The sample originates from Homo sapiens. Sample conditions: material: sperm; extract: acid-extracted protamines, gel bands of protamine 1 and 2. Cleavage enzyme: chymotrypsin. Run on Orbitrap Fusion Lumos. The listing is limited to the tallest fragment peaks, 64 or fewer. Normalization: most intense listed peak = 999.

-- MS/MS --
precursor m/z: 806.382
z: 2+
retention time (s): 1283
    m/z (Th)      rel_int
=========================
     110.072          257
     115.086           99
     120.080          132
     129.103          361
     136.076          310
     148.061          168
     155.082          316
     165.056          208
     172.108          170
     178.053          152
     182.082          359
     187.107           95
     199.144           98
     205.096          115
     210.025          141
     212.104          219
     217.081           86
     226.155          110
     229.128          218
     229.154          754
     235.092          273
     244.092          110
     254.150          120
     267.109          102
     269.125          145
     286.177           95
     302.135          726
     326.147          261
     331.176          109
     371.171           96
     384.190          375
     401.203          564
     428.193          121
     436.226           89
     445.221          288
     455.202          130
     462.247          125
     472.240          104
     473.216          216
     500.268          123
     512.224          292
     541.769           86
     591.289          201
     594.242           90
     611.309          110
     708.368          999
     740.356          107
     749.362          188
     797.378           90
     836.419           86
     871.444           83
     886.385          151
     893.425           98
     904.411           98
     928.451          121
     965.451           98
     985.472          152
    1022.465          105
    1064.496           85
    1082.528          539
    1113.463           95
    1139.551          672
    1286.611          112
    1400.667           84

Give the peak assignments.
384.19 = y3+; 611.31 = y6+; 708.37 = y7+; 871.44 = y8+; 928.45 = y9+; 985.47 = y10+; 1082.53 = y11+; 541.77 = y11++; 1139.55 = y12+; 1286.61 = y13+; 1400.67 = y15+; 749.36 = y16++; 212.10 = b3+; 269.13 = b4+; 326.15 = b5+; 473.22 = b6+; 740.36 = y16-H2O++; 455.20 = b6-H2O+; 512.22 = b7-H2O+; 886.39 = b11-H2O+; 445.22 = a6+; 797.38 = p-H2O++; 155.08 = int(GP); 205.10 = int(GF); 267.11 = int(HE); 462.25 = int(PGGIH); 591.29 = int(PGGIHE); 110.07 = imm H; 120.08 = imm F; 136.08 = imm Y

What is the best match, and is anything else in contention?
1. GGPGGFGPGGYPGGIHEV (confidence 0.99)

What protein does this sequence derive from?
Keratin, type II cytoskeletal 2 epidermal (KRT2, P35908), residues 136 to 153.

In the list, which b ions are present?
b3, b4, b5 and b6.